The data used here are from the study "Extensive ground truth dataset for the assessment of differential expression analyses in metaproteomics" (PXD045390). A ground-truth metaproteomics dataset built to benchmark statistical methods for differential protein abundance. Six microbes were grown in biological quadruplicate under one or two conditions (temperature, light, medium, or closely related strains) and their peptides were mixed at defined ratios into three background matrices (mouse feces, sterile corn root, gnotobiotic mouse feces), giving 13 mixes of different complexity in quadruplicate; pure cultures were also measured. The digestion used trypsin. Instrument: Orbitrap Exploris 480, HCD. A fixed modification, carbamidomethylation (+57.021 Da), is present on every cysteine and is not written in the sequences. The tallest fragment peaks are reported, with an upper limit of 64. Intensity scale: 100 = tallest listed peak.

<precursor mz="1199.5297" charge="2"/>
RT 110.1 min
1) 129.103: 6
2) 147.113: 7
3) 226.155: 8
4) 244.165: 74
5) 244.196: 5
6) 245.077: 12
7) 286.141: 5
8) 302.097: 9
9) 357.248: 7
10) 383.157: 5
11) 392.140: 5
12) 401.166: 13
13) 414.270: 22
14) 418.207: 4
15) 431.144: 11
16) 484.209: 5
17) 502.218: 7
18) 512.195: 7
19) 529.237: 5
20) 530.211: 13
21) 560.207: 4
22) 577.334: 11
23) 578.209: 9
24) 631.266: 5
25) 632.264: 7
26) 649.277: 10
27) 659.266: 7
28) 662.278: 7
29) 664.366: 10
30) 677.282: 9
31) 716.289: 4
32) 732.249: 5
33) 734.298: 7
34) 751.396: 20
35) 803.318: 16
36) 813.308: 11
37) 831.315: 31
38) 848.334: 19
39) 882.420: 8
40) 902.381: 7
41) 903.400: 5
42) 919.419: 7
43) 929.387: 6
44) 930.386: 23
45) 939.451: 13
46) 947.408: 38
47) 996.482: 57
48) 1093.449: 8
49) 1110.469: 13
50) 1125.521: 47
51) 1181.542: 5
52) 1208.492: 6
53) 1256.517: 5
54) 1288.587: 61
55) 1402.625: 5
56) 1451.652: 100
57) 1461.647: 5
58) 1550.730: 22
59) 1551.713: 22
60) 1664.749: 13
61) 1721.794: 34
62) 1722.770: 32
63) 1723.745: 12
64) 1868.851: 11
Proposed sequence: VGEDEFGNVYYEGGMSSYGLPK
P(correct): 99%
Modified residues: none; Formula: C107H152N24O37S; Mass error: -0.9 ppm; Matched intensity: 79%; Bonds covered: 18 of 21; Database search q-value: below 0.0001; Precursor neutral mass: 2397.045 Da; Order not fixed by the main ion series: V1-E3, G14-M15
Labelled peaks:
1) 129.103: 6 <a2>
2) 147.113: 7 <y1>
3) 226.155: 8 <y2-H2O>
4) 244.165: 74 <y2>
5) 244.196: 5 <unassigned>
6) 245.077: 12 <internal ED>
7) 286.141: 5 <b3>
8) 302.097: 9 <internal GED>
9) 357.248: 7 <y3>
10) 383.157: 5 <b4-H2O>
11) 392.140: 5 <unassigned>
12) 401.166: 13 <b4>
13) 414.270: 22 <y4>
14) 418.207: 4 <internal FGNV>
15) 431.144: 11 <internal GEDE>
16) 484.209: 5 <unassigned>
17) 502.218: 7 <unassigned>
18) 512.195: 7 <b5-H2O>
19) 529.237: 5 <unassigned>
20) 530.211: 13 <b5>
21) 560.207: 4 <unassigned>
22) 577.334: 11 <y5>
23) 578.209: 9 <unassigned>
24) 631.266: 5 <unassigned>
25) 632.264: 7 <unassigned>
26) 649.277: 10 <unassigned>
27) 659.266: 7 <b6-H2O>
28) 662.278: 7 <unassigned>
29) 664.366: 10 <y6>
30) 677.282: 9 <b6>
31) 716.289: 4 <b7-H2O>
32) 732.249: 5 <unassigned>
33) 734.298: 7 <b7>
34) 751.396: 20 <y7>
35) 803.318: 16 <unassigned>
36) 813.308: 11 <unassigned>
37) 831.315: 31 <b8-NH3>
38) 848.334: 19 <b8>
39) 882.420: 8 <unassigned>
40) 902.381: 7 <unassigned>
41) 903.400: 5 <unassigned>
42) 919.419: 7 <a9>
43) 929.387: 6 <b9-H2O>
44) 930.386: 23 <b9-NH3>
45) 939.451: 13 <y9>
46) 947.408: 38 <b9>
47) 996.482: 57 <y10>
48) 1093.449: 8 <b10-NH3>
49) 1110.469: 13 <b10>
50) 1125.521: 47 <y11>
51) 1181.542: 5 <unassigned>
52) 1208.492: 6 <unassigned>
53) 1256.517: 5 <b11-NH3>
54) 1288.587: 61 <y12>
55) 1402.625: 5 <unassigned>
56) 1451.652: 100 <y13>
57) 1461.647: 5 <unassigned>
58) 1550.730: 22 <y14>
59) 1551.713: 22 <unassigned>
60) 1664.749: 13 <y15>
61) 1721.794: 34 <y16>
62) 1722.770: 32 <unassigned>
63) 1723.745: 12 <unassigned>
64) 1868.851: 11 <y17>